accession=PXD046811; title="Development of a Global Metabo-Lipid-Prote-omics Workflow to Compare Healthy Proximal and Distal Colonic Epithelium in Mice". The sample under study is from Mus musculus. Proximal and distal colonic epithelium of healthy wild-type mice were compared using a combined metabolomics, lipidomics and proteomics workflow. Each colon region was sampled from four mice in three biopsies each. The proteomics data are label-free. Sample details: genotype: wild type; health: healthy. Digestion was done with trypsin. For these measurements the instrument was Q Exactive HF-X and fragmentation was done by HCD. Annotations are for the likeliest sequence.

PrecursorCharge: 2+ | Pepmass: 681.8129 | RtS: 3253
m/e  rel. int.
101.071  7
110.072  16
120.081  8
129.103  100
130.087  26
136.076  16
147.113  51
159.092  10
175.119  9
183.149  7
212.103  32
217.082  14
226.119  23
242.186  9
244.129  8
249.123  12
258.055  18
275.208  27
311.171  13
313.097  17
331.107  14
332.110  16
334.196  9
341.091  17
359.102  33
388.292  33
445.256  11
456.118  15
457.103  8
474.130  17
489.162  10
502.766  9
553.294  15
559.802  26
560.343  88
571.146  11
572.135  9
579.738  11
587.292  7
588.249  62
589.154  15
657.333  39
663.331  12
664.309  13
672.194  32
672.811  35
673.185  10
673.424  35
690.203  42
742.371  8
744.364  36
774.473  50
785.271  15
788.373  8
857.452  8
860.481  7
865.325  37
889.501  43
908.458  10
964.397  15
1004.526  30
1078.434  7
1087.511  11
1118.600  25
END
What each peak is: 147.113 [y1 +K] | 275.208 [y2 +K] | 388.292 [y3 +L] | 560.343 [y5 +GD] | 673.424 [y6 +I] | 774.473 [y7 +T] | 889.501 [y8 +D] | 445.256 [y8 2+] | 1004.526 [y9 +D] | 502.766 [y9 2+] | 553.294 [y10 2+ +T] | 258.055 [b2 +C(+57.02)N(-17.03)] | 359.102 [b3 +T] | 474.130 [b4 +D] | 589.154 [b5 +D] | 690.203 [b6 +T] | 129.103 [y1-H2O] | 130.087 [y1-NH3] | 341.091 [b3-H2O] | 456.118 [b4-H2O] | 457.103 [b4-NH3] | 571.146 [b5-H2O] | 572.135 [b5-NH3] | 672.194 [b6-H2O] | 673.185 [b6-NH3] | 785.271 [b7-H2O] | 331.107 [a3] | 672.811 [parent-H2O 2+] | 217.082 [int TD] | 242.186 [int LK] | 332.110 [int TDD]
Top candidate: C(+57.02)N(-17.03)TDDTIGDLKK
Confidence: very likely, 90%
Mods: carbamidomethylation on C1 and ammonia loss on N2
Formula: C55H91N15O23S
Precursor mass error: -1.5 ppm
Matched intensity: 61%
Backbone bonds with an ion: 9 of 11
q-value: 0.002